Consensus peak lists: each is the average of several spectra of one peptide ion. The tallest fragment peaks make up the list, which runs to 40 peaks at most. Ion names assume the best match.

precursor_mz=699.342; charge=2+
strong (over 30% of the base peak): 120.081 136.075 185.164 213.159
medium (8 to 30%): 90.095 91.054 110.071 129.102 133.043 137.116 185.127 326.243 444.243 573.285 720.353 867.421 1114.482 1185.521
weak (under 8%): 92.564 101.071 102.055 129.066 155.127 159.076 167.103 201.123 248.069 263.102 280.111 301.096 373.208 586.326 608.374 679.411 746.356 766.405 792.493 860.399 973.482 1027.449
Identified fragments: 185.127 (y1), 373.208 (y3), 444.243 (y4), 573.285 (y5), 720.353 (y6), 867.421 (y7), 1027.449 (y8), 1114.482 (y9), 1185.521 (y10), 213.159 (b2), 185.164 (a2), 159.076 (int(AS)), 248.069 (int(SC[Carbamidomethyl])), 102.055 (imm. E), 120.081 (imm. F), 133.043 (imm. C(cam))
Peptide candidates:
* VIASC[Carbamidomethyl]FFEASTR[Label:13C(6)15N(4)], confident, 99%
PTMs: carbamidomethylation on C5 and a heavy SILAC label on R12; Calculated mass: 1396.6685 Da; Bonds covered: 9 of 11; Protein: Aspartate carbamoyltransferase catalytic subunit (pyrB, P0A786); Residues: 44-55; Species: Escherichia coli; Residues the ladder does not order: V1-I2, S10-T11

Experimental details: Taxon: Escherichia coli. Fragmentation type: HCD.